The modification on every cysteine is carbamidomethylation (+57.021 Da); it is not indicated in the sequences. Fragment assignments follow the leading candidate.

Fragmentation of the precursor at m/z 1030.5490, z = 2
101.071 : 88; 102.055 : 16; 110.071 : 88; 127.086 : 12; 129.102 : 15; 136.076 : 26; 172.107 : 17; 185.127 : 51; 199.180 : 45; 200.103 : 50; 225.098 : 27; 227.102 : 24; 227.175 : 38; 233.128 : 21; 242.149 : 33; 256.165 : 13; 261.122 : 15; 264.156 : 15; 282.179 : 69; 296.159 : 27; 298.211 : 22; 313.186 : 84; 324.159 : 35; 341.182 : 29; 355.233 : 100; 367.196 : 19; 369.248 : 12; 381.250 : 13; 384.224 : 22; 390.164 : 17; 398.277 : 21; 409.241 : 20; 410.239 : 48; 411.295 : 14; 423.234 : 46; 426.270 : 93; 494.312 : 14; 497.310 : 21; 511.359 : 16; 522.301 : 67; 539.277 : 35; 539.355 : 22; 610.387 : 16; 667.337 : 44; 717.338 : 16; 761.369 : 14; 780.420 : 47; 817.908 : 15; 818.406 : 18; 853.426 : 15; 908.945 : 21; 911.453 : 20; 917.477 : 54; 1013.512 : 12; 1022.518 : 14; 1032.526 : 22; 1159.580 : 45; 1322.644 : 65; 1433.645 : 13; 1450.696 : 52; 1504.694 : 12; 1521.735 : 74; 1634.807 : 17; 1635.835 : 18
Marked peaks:
185.127: y1 +R(+10)
282.179: y2 +P
410.239: y3 +Q
539.277: y4 +E
667.337: y5 +Q
780.420: y6 +L
917.477: y7 +H
1159.580: y9 +QN
1322.644: y10 +Y
1450.696: y11 +Q
1521.735: y12 +A
761.369: y12^2
1634.807: y13 +L
817.908: y13^2
853.426: y14^2 +A
227.175: b2 +LL
355.233: b3 +Q
426.270: b4 +A
539.355: b5 +L
610.387: b6 +A
1013.512: y8-H2O
717.338: y11-NH3^2
1504.694: y12-NH3
908.945: y15-NH3^2
409.241: b4-NH3
199.180: a2
398.277: a4
511.359: a5
172.107: internal QA-CO
200.103: internal QA
242.149: internal LQ
256.165: internal ALA
313.186: internal LQA
384.224: internal QALA
101.071: imm. Q
102.055: imm. E
110.071: imm. H
136.076: imm. Y
818.406: y13^2 iso1
Best hit: LLQALAQYQNHLQEQPR(+10)
Assignment confidence: confident
Modified residues: a heavy SILAC label on R17
Formula: C84[13C]6H144N24[15N]4O27
Precursor mass error: -0.2 ppm
Intensity explained: 73%
Bond coverage: 14 of 16
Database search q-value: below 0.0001
Taxon: Homo sapiens
Precursor neutral mass: 2059.083 Da

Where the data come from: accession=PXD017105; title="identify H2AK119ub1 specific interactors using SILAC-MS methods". The sample was taken from Homo sapiens. Proteins were digested with trypsin. Tandem mass spectra were obtained on Q Exactive by means of HCD fragmentation.